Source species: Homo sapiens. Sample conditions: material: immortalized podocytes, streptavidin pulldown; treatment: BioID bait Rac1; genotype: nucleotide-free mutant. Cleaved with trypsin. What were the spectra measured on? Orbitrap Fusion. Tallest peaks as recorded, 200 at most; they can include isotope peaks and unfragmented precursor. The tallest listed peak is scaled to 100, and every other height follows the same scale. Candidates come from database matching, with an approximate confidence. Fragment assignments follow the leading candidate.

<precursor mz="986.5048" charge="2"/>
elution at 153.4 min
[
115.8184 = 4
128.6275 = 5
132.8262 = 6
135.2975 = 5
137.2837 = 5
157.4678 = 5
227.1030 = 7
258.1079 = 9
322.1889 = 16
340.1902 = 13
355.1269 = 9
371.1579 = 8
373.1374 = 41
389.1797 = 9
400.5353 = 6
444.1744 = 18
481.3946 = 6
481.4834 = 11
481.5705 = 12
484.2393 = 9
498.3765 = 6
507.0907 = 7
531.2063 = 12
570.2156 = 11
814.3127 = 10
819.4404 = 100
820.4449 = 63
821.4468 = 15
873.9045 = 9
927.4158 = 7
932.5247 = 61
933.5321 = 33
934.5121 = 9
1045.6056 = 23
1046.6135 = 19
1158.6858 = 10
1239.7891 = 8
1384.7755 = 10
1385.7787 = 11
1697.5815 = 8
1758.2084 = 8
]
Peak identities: 819.4404 (y7), 820.4449 (y7+i), 932.5247 (y8), 373.1374 (b3), 933.5321 (y8+i), 1045.6056 (y9), 1046.6135 (y9+i), 444.1744 (b4), 322.1889 (y2), 821.4468 (y7+2i), 340.1902 (internal PEL), 531.2063 (b5), 570.2156 (b6-H2O), 1385.7787 (y12+i), 1384.7755 (y12), 1158.6858 (y10), 258.1079 (b2), 355.1269 (b3-H2O), 371.1579 (internal SGPE), 227.1030 (internal PE), 927.4158 (b9)
Suggested sequence: [Formyl]-TQDASGPELILPASIEFR 0.90
Mods: formylation on the N-terminus; Precursor error: +0.1 ppm; Intensity explained: 77%; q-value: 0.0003; Protein's organism: Homo sapiens; Measured neutral mass: 1970.995 Da; Residues the ladder does not order: T1-Q2, P7-E8, P12-E16, F17-R18